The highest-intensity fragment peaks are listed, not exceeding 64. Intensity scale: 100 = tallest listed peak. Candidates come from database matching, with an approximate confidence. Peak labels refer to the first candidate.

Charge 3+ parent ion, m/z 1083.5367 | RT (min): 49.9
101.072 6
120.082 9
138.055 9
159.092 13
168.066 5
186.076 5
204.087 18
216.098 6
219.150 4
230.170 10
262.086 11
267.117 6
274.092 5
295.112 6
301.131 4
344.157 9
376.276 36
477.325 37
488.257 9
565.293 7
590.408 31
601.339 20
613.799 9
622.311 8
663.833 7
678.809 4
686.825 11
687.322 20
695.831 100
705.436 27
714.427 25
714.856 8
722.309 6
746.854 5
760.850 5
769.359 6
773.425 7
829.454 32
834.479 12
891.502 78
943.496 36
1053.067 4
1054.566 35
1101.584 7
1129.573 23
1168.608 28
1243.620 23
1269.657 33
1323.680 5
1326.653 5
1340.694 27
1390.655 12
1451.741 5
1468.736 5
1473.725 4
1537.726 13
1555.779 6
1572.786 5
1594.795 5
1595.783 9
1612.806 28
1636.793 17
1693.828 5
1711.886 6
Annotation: 376.28 y1 +K[TMT6plex], 477.33 y2 +T, 590.41 y3 +L, 705.44 y4 +D, 834.48 y5 +E, 891.50 y6 +G, 1054.57 y7 +Y, 1168.61 y8 +N, 1269.66 y9 +T, 1340.69 y10 +A, 1555.78 y12 +SQ, 1612.81 y13 +G, 1711.89 y14 +V, 488.26 b2 +[TMT6plex]-EE, 601.34 b3 +I, 714.43 b4 +L, 829.45 b5 +D, 943.50 b6 +N, 1129.57 b7 +W, 1243.62 b8 +N, 1390.66 b9 +M[Oxidation], 1537.73 b10 +F, 1636.79 b11 +V, 1693.83 b12 +G, 1594.80 y13-H2O, 1595.78 y13-NH3, 1326.65 b9-CH4SO, 1473.73 b10-CH4SO, 1572.79 b11-CH4SO, 1101.58 a7, 216.10 int(SQ), 262.09 int(NM[Oxidation]), 267.12 int(M[Oxidation]F-CO), 295.11 int(M[Oxidation]F), 301.13 int(NW), 344.16 int(GSQA), 101.07 immonium Q, 120.08 immonium F, 159.09 immonium W, 230.17 intact tag
ID: [TMT6plex]-EEILDNWNM[Oxidation]FVGSQATNYGEDLTK[TMT6plex] [almost certain, 99%]
Elemental formula: C137[13C]8H220N32[15N]2O48S
Explained intensity: 73%
Bond coverage: 21 of 23
Protein: Reticulocalbin-1 (Rcn1, D3ZUB0)
Residues: 297-320
Protein's organism: Rattus norvegicus
Observed mass: 3247.588 Da
Order not shown by the fragments: E1-E2, S13-Q14

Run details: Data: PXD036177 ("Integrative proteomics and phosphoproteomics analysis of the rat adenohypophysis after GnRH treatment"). The sample was sourced from Rattus norvegicus. The sample: material: adenohypophysis; multiplexed conditions: negative control and GnRH (gonadorelin) treated. Digestion: trypsin. Mass spectrometer: Q Exactive HF. Fragmentation method: HCD.